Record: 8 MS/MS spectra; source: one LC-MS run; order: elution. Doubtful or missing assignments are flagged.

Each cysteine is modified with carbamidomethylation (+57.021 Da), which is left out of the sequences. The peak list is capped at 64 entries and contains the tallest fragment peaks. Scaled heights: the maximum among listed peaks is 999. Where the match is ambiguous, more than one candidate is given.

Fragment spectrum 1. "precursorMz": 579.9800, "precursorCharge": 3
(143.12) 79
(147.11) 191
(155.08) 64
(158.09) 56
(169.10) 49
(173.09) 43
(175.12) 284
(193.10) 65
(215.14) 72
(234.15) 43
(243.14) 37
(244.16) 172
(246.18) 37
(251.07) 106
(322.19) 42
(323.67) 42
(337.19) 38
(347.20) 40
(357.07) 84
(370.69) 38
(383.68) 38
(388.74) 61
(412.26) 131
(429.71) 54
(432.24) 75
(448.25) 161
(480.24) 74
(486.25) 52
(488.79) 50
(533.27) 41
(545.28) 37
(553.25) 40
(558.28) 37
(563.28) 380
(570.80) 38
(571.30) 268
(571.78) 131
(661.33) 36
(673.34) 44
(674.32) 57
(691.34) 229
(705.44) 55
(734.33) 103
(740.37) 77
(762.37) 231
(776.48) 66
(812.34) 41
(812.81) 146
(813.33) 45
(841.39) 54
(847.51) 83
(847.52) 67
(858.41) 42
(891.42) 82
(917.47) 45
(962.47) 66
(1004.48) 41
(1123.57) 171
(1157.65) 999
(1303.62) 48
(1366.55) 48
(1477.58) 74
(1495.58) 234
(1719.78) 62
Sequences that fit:
1) IAHAK(+14.02)AVAAEAQDTATR (confidence 85%)
Peak labels:
mz,ion
1157.65,b12-H2O
563.28,y5
175.12,y1
762.37,y7
691.34,y6
448.25,y4
847.51,b9
891.42,y8
962.47,y9
776.48,b8
155.08,internal-TA-H2O
388.74,b8 2+
674.32,y6-NH3
158.09,y1-NH3
705.44,b7
488.79,b10 2+
673.34,y13 2+
173.09,internal-TA
322.19,b3
347.20,y3
545.28,y5-H2O
558.28,y11-NH3 2+

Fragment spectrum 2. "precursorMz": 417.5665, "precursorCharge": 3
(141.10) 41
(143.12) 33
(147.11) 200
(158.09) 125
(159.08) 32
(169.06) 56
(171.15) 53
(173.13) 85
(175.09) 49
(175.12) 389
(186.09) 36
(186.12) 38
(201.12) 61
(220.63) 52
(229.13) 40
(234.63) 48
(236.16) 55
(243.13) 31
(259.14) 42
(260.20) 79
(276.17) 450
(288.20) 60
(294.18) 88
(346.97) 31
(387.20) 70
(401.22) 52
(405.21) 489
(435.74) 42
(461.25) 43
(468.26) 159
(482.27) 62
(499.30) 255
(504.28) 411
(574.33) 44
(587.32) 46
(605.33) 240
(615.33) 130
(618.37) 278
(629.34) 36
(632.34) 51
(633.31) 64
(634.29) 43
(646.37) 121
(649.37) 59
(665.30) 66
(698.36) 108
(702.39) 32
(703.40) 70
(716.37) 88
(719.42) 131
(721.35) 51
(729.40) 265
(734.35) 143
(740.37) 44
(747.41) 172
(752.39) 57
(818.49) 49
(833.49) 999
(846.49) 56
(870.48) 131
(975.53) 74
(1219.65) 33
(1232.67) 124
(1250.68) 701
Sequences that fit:
1) K(+14.02)RAEFTVETR (confidence 85%)
Peak labels:
mz,ion
1250.68,prec
405.21,y3
276.17,y2
504.28,y4
175.12,y1
618.37,a5
729.40,b6-H2O
499.30,b4
605.33,y5
747.41,b6
719.42,a6
158.09,y1-NH3
646.37,b5
173.13,internal-TV-CO
975.53,b8
387.20,y3-H2O
482.27,b4-NH3
201.12,internal-TV
752.39,y6
846.49,b7
818.49,a7
259.14,y2-NH3
629.34,b5-NH3

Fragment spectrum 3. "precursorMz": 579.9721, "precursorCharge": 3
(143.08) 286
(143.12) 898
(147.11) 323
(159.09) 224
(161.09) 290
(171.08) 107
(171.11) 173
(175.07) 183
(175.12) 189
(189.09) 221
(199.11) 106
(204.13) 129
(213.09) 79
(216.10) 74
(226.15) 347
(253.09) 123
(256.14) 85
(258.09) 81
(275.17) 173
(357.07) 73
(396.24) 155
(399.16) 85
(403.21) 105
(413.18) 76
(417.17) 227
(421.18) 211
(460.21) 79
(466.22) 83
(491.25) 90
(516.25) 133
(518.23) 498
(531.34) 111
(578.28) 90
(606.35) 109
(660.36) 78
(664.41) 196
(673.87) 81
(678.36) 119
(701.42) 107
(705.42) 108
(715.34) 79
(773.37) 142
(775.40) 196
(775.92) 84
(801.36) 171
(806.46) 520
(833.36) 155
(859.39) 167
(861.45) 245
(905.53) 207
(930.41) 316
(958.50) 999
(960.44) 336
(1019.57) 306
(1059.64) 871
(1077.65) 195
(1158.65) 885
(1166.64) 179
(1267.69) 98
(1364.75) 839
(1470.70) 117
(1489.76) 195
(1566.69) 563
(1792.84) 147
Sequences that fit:
1) STGGAPTFNVTVTK(+14.02)TDK (confidence 70%)
2) STGGAPTFNVTVTKTD(+14.02)K (confidence 5%)
3) STGGAPTFNVTVTKTDK(+14.02) (confidence 5%)
The fragments leave the site open.
Peak labels (best match):
mz,ion
1364.75,y12
806.46,y7
147.11,y1
1019.57,y9
161.09,a2
189.09,b2
905.53,y8
775.40,y15 2+
1166.64,y10
606.35,y5
705.42,y6
171.08,b2-H2O
1267.69,y11
673.87,y12-H2O 2+
216.10,internal-TGG

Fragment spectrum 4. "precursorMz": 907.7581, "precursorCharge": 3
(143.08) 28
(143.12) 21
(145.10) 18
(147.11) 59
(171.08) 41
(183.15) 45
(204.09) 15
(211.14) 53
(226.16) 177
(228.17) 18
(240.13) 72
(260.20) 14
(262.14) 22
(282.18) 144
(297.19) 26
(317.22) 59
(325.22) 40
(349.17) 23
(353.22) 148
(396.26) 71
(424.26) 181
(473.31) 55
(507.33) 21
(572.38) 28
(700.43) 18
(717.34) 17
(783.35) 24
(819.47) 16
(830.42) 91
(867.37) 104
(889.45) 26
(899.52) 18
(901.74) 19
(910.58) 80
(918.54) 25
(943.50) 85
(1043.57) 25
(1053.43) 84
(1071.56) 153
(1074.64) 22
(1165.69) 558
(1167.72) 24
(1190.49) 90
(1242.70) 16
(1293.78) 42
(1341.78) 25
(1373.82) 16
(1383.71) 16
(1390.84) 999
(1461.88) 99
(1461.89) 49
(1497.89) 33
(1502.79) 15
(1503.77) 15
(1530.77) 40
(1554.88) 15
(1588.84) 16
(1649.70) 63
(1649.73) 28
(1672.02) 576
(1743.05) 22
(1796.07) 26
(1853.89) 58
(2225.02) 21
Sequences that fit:
1) YRYAYLLQPSQFHGEPCNFSDK selected as M+1 (confidence 99%)
Peak labels:
mz,ion
1071.56,b8
867.37,y7
830.42,b6
1190.49,y10
943.50,b7
1053.43,y9
1649.70,y14
147.11,y1
1853.89,b15
1530.77,b12
1043.57,a8
349.17,y3
262.14,y2
2225.02,b18
901.74,prec-NH3 3+
717.34,b5
1383.71,b11
1502.79,a12

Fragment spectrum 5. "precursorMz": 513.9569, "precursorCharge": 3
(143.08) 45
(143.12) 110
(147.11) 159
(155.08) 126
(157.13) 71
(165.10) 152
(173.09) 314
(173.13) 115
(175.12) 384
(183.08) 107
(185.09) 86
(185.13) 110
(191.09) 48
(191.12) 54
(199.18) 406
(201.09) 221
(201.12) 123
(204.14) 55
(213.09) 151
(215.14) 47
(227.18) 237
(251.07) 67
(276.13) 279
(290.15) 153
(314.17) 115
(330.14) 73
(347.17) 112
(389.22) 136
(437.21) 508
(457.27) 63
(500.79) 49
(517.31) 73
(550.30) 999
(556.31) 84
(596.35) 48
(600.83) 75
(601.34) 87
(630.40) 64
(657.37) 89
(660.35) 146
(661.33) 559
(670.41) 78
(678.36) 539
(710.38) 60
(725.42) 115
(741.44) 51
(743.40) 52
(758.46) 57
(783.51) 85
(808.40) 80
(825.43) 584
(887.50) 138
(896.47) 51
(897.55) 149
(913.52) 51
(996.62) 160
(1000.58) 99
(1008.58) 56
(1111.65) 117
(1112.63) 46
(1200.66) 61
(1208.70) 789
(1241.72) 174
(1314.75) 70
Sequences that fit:
1) ISMPDVNLNLK(+14.02)GPK (confidence 80%)
Peak labels:
mz,ion
1208.70,y11
996.62,y9
147.11,y1
897.55,y8
201.12,b2
1111.65,y10
173.13,a2
783.51,y7
596.35,y11-NH3 2+

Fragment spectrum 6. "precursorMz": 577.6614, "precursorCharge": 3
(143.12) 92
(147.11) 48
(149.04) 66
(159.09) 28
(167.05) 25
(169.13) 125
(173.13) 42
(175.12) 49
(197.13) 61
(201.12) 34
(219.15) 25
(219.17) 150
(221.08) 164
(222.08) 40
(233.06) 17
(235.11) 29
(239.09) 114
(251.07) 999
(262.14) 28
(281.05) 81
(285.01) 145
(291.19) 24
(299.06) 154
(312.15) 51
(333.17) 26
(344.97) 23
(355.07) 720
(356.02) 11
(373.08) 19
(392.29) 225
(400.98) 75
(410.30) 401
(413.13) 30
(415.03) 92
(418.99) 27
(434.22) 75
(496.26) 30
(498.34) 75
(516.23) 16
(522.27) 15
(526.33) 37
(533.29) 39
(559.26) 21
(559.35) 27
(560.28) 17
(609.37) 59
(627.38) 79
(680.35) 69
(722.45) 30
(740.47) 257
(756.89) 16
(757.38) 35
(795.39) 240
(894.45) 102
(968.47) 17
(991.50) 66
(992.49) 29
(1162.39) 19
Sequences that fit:
1) NGVK(+14.02)ITLPVDFVTADK (confidence 85%)
Peak labels:
mz,ion
740.47,b7
795.39,y7
894.45,y8
627.38,b6
434.22,y4
498.34,a5
680.35,y6
991.50,y9
609.37,b6-H2O
312.15,internal-PVD
147.11,y1
533.29,y5
526.33,b5
722.45,b7-H2O
496.26,y9 2+
262.14,y2
333.17,y3

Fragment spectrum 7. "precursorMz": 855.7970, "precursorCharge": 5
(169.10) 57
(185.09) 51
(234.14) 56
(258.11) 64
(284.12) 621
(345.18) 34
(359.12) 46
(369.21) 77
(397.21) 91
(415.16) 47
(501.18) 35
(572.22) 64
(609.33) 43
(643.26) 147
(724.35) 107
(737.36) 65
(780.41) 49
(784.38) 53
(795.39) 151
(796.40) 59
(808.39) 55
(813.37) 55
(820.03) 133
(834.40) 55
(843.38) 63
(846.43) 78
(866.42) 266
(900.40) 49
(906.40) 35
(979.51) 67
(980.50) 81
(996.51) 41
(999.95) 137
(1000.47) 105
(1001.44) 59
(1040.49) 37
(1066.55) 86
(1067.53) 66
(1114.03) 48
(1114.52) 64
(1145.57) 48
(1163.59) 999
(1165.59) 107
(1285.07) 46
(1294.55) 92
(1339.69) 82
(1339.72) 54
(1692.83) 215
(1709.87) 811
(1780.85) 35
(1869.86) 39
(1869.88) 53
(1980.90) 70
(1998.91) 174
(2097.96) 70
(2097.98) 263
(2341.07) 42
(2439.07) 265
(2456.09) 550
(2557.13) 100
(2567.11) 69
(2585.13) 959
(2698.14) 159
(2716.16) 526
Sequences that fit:
1) ECCEKPLLEK(+14.02)SHCIAEVENDEMPADLPSLAADFVESK (confidence 15%)
2) ECCEK(+14.02)PLLEKSHCIAEVENDEMPADLPSLAADFVESK (confidence 15%)
The fragments leave the site open.
Peak labels (best match):
mz,ion
1163.59,y11
2585.13,b21
284.12,internal-PAD
2456.09,b20
2716.16,b22
866.42,y8
2439.07,b20-NH3
2097.98,b17
1998.91,b16
2698.14,b22-H2O
795.39,y7
999.95,b16 2+
724.35,y6
2557.13,a21
397.21,internal-PADL
1066.55,y10
369.21,internal-PSLA
1980.90,b16-H2O
2567.11,b21-H2O
979.51,y9
258.11,internal-AAD
843.38,b13 2+
169.10,internal-PA
234.14,y2
185.09,internal-PS
780.41,y15 2+
1145.57,y11-H2O
415.16,internal-MPAD
359.12,internal-END
609.33,y5
2341.07,b19
1869.86,b15
1040.49,b17-H2O 2+
345.18,y3-H2O

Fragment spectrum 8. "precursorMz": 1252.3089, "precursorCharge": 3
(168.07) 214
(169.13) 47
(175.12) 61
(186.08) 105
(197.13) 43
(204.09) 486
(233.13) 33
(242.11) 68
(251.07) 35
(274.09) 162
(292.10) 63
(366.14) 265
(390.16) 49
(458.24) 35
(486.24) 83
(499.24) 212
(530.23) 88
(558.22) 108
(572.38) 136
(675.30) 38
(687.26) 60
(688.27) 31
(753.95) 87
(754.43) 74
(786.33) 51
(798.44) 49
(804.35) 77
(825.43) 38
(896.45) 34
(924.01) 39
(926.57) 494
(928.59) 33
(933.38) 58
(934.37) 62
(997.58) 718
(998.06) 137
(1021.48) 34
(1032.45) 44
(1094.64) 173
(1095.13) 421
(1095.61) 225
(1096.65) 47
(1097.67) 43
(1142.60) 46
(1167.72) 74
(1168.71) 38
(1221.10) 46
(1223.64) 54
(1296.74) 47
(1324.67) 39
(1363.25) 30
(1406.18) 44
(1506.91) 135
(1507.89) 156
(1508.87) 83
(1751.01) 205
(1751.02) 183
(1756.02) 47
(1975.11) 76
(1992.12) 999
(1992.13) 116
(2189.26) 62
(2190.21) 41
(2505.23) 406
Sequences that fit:
1) EEGPYEVEVTYDGVPVPGSPFPLEAVAPTKPSK(+42.01)VK (confidence 25%)
2) EEGPYEVEVTYDGVPVPGSPFPLEAVAPTK(+42.01)PSKVK (confidence 10%)
The fragments leave the site open.
Peak labels (best match):
mz,ion
1992.12,y19
926.57,y8
1751.01,y16
1094.64,y21 2+
1506.91,y14
558.22,b5-H2O
753.95,y14 2+
486.24,internal-PGSPF
804.35,b7
1975.11,y19-NH3
1167.72,y11
242.11,internal-PGS
687.26,b6-H2O
933.38,b8
786.33,b7-H2O
390.16,internal-PYE
1296.74,y12
1096.65,y10
1032.45,b9

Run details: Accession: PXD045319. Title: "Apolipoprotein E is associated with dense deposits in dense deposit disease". Source organism: Homo sapiens. Conditions of this sample: material: laser-microdissected glomeruli (FFPE kidney biopsy); clinical group: C3 glomerulonephritis. The digest was prepared with trypsin.